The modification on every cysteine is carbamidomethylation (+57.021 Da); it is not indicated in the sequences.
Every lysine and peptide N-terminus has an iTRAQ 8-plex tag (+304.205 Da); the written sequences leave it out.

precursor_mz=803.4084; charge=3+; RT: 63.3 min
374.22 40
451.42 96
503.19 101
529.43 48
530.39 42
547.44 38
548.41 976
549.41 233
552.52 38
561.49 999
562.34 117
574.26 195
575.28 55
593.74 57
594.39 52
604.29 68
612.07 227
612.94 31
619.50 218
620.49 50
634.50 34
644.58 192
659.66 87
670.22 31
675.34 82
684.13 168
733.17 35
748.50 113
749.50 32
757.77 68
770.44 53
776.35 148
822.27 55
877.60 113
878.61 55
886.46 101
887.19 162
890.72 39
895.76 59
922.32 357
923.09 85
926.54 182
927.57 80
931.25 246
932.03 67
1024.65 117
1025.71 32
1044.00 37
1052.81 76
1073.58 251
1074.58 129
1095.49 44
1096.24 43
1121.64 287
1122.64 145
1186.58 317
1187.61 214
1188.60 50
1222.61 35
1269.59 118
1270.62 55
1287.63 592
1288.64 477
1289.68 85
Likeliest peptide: AEEYEFLTPM[Oxidation]EEAPK
Reliability: 99%
Mods: oxidation on M10
Molecular formula: C94[13C]14H166N22[15N]2O35S
Calculated monoisotopic mass: 2407.2079 Da
Precursor error: -1.9 ppm
Explained intensity: 75%
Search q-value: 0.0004
From protein: Rho GDP-dissociation inhibitor 1 (Arhgdia, Q5XI73)
Residues: 153-167
Observed mass: 2407.203 Da
Matched peaks: y7^2 (561.49), y2 (548.41), b8 (1287.63), b8+i (1288.64), b13-H2O^2 (922.32), b7 (1186.58), y7 (1121.64), b6 (1073.58), b13^2 (931.25), y2+i (549.41), y8^2 (612.07), y3 (619.50), b7+i (1187.61), b8^2 (644.58), b5 (926.54), b9-H2O^2 (684.13), y7+i (1122.64), b6+i (1074.58), y6 (1024.65), y4 (748.50), y5 (877.60), b12-H2O^2 (886.46), y1 (451.42), b5+i (927.57), y5+i (878.61), y3+i (620.49), y8 (1222.61), b3 (634.50), y4+i (749.50), y6+i (1025.71)

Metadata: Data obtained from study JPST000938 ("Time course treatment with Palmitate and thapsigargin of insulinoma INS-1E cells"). The sample material stems from Rattus rattus. The sample: material: INS-1E insulinoma cells; strain: INS-1E. Digestion was done with trypsin. MS/MS on LTQ Orbitrap Velos, fragmentation by CID. Low-resolution MS/MS; allow 0.5 m/z on fragment masses.